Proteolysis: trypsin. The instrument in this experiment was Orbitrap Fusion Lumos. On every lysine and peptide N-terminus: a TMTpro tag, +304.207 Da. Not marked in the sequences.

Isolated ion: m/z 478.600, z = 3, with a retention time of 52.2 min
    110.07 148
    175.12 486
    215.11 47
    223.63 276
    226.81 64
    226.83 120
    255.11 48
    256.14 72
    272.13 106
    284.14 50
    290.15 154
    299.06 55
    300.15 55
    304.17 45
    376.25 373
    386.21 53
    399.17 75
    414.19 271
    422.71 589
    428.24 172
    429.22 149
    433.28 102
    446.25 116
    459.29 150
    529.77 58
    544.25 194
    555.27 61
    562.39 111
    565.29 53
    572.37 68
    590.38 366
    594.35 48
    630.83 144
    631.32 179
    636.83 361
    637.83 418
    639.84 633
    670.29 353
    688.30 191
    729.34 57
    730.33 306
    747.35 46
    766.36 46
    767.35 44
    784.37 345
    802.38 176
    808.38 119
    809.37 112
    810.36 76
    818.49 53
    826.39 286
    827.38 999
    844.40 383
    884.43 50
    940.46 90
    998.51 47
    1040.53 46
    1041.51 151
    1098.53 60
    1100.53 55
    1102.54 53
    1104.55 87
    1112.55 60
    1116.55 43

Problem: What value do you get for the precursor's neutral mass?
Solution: 1432.778 Da, calculated as (m/z − 1.00728) × 3.

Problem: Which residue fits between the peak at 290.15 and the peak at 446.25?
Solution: They sit 156.10 apart, and that matches arginine (R) (residue mass 156.10).

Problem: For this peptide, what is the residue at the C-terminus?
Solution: Arginine (R).

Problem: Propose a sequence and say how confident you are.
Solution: ATIPWDRDR
Assignment confidence: 99%

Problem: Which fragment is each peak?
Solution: y1 = 175.12, y2 = 290.15, y3 = 446.25, y3++ = 223.63, y5 = 747.35, y6 = 844.40, y6++ = 422.71, y8++ = 529.77, b1 = 376.25, b3 = 590.38, y2-H2O = 272.13, y3-H2O = 428.24, y3-NH3 = 429.22, y3-NH3++ = 215.11, y4-NH3 = 544.25, y5-H2O = 729.34, y5-NH3 = 730.33, y6-H2O = 826.39, y6-NH3 = 827.38, y6-NH3++ = 414.19, y7-NH3 = 940.46, y8-H2O = 1040.53, y8-NH3 = 1041.51, b2-H2O = 459.29, b3-H2O = 572.37, a3 = 562.39, PW-CO internal = 256.14, PW internal = 284.14, PWD internal = 399.17, PWDR internal = 555.27, PWDRD internal = 670.29

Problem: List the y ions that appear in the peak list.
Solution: y1, y2, y3, y5, y6 and y8.

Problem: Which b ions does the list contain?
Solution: b1 and b3.